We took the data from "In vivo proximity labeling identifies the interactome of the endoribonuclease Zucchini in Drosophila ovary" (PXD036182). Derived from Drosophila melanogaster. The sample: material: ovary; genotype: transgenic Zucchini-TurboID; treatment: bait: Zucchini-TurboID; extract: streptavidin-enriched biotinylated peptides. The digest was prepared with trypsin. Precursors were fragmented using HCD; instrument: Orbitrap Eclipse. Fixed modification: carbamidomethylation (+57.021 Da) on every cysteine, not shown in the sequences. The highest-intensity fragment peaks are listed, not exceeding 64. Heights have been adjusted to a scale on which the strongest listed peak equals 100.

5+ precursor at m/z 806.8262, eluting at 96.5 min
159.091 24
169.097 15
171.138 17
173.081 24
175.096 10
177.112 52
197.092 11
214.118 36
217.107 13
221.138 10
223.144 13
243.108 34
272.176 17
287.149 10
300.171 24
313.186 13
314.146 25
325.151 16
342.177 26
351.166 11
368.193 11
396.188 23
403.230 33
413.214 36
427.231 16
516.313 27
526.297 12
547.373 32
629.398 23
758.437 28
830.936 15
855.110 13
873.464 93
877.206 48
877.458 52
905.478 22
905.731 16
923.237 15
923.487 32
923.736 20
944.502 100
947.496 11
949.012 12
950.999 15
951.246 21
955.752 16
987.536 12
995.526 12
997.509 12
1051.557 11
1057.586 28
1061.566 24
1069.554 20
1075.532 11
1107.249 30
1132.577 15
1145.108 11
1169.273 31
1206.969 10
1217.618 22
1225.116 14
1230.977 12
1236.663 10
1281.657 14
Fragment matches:
imm(W)	159.091
b2-NH3	197.092
b2	214.118
int(QAI)	313.186
int(NQA)	314.146
b3-NH3	325.151
b3	342.177
b4-NH3	396.188
y4	403.230
b4	413.214
int(NQAI)	427.231
y5	516.313
b5	526.297
y6	629.398
y7	758.437
y8	873.464
y9	944.502
y10	1057.586
y11	1217.618
Likeliest peptide: VNQAIWLICTGAREAAFRNIKTVAECLADELINAAK [0.90]
Calculated monoisotopic mass: 4029.0928 Da
Bonds covered: 12 of 35
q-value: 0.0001
From protein: Small ribosomal subunit protein uS7B (RpS5b, Q9VFE4)
Measured neutral mass: 4029.095 Da
Order not fixed by the main ion series: V1-N2, W6-E25, N33-K36